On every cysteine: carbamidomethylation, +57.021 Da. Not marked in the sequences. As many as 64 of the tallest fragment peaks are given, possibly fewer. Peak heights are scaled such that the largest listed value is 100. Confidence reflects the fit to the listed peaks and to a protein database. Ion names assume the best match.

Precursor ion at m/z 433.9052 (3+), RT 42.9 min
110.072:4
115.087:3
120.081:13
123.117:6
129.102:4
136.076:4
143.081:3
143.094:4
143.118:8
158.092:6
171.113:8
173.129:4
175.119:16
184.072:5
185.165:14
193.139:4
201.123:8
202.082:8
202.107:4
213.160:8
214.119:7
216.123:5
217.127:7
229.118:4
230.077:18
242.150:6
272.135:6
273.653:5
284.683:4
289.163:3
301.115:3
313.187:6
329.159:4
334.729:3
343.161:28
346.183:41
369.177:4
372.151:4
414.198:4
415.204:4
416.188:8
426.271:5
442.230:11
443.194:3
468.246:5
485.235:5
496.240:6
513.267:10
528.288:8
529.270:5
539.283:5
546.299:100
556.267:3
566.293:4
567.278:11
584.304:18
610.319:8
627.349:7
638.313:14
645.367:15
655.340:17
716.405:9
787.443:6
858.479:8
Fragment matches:
mz,ion
175.119,y1 +R
289.163,y2 +N
346.183,y3 +G
546.299,y5 +LS
273.653,y5^2+
645.367,y6 +V
716.405,y7 +A
787.443,y8 +A
858.479,y9 +A
230.077,b2 +ND
343.161,b3 +L
442.230,b4 +V
513.267,b5 +A
584.304,b6 +A
655.340,b7 +A
158.092,y1-NH3
272.135,y2-NH3
329.159,y3-NH3
415.204,y4-H2O
416.188,y4-NH3
528.288,y5-H2O
529.270,y5-NH3
496.240,b5-NH3
566.293,b6-H2O
567.278,b6-NH3
638.313,b7-NH3
202.082,a2
627.349,a7
115.087,internal AA-CO
143.081,internal AA
143.118,internal VA-CO
171.113,internal VA
173.129,internal LS-CO
185.165,internal LV-CO
201.123,internal LS
213.160,internal LV
214.119,internal AAA
229.118,internal DL
242.150,internal VAA
313.187,internal VAAA
Likeliest peptide: NDLVAAAVLSGNR
Confidence: secure
Modified residues: none
Formula: C54H94N18O19
Mass error: -0.4 ppm
Intensity explained: 80%
Bond coverage: 10 of 12
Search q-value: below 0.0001
Species: Cupriavidus necator
Observed mass: 1298.694 Da
Stretches of unproven order: N1-D2, L9-S10

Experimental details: The biological material was derived from Cupriavidus necator H16. Experimental condition: strain: H16 (DSM 428); genome: GCA_000009285.2; material: whole cells; setting: chemostat steady state; medium: minimal medium, ammonium limitation (fructose carbon source); dilution rate: 0.20 per hour. For digestion, trypsin was used. Instrument = Q Exactive HF; fragmentation = HCD.